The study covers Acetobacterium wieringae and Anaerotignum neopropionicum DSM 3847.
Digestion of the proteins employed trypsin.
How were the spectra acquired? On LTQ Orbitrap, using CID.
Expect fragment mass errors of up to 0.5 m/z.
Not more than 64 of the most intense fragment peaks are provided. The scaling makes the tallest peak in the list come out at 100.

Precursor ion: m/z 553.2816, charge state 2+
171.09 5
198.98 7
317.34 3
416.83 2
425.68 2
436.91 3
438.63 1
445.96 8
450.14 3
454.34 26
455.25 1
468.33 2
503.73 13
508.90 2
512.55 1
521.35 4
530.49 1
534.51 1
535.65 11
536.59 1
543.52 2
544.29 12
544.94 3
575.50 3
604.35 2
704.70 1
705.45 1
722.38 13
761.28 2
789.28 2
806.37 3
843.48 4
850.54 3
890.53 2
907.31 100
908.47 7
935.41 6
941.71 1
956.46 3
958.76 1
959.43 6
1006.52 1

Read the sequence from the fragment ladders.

A neutral mass of 1104.549 Da follows from the precursor at m/z 553.2816 with charge 2+.

y series, C-terminal end first, starting from the mass of water plus a proton (19.018):
y(n) 317.34: +298.32 = a gap of unknown composition
y(n) 575.50: +258.16 = a mass that would fit E + E
y(n) 722.38: +146.88 = a mass that would fit F, or M(+15.99)
y(n) 850.54: +128.16 = K/Q
y(n) 907.31: +56.77 = G
From the final y ion to the full peptide (MH+): 198.25 = a mass that would fit P + T, or V + V

From the N-terminus, the b series, with one proton (1.007) as its origin:
b2 198.98: +197.97 = a mass that would fit P + T, or V + V
b(n) 959.43: +760.45 = a gap of unknown composition
Mass difference, last b ion to MH+ minus H2O: 128.12 = K/Q

The complement of y 317.34 lies 170.21 from b 959.43: a mass that would fit A + V, or G + L/I

What the steps support is (197.97 Da)G(K/Q)(146.88 Da)(258.16 Da)(170.21 Da)(K/Q); they leave the rest open.

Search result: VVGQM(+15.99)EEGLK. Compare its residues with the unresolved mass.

197.97 = VV (calculated 198.137)
146.88 = M(+15.99) (calculated 147.035)
258.16 = EE (calculated 258.085)
170.21 = GL (calculated 170.106)
Its calculated mass is 1104.549 Da, and the precursor gives 1104.549.

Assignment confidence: 99%
Annotation:
mz,ion
171.09,a2
198.98,b2
317.34,y3
425.68,y7++
454.34,y8++
503.73,y9++
544.29,p-H2O++
575.50,y5
722.38,y6
850.54,y7
890.53,y8-NH3
907.31,y8
908.47,y8 M+1
959.43,b9